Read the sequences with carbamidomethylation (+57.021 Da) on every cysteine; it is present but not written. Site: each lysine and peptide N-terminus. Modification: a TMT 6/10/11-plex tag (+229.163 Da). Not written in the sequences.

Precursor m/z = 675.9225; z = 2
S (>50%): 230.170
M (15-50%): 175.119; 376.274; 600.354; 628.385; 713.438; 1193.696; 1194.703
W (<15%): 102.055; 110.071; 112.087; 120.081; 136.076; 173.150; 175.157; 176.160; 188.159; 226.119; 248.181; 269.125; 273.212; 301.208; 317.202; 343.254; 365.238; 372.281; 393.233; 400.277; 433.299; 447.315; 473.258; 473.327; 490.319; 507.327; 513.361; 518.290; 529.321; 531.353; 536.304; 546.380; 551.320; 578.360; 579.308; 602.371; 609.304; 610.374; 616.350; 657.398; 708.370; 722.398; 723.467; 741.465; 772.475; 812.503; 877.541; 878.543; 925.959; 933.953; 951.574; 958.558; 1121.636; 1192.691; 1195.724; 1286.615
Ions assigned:
cleaved tag: 230.170
y1: 376.274
b4: 628.385
b1: 301.208
imm(Y): 136.076
y4: 723.467
b2: 400.277
y2: 447.315
y3: 610.374
a1: 273.212
b5: 741.465
y6: 951.574
b3: 513.361
a2: 372.281
What it could be:
* AVLDIYAK, 0.99
Monoisotopic mass: 1349.8324 Da
Precursor mass error: -1.5 ppm
Share of listed intensity explained: 35%
Backbone bonds with an ion: 7 of 7
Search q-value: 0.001
Protein: Microtubule associated protein 1A (MAP1A, A0A8V0X6D0)
Protein positions: 1945-1952
Observed mass: 1349.830 Da
Stretches of unproven order: none

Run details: In terms of species, the sample is from Gallus gallus. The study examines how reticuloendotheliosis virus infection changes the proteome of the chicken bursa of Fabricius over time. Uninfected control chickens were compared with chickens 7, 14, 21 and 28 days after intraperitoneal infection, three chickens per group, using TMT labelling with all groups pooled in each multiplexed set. Conditions of this sample: strain: specific-pathogen-free chicken; material: bursa of Fabricius; fraction: 8. The proteins underwent trypsin digestion. The instrument in this experiment was Q Exactive Plus; ions were fragmented by HCD.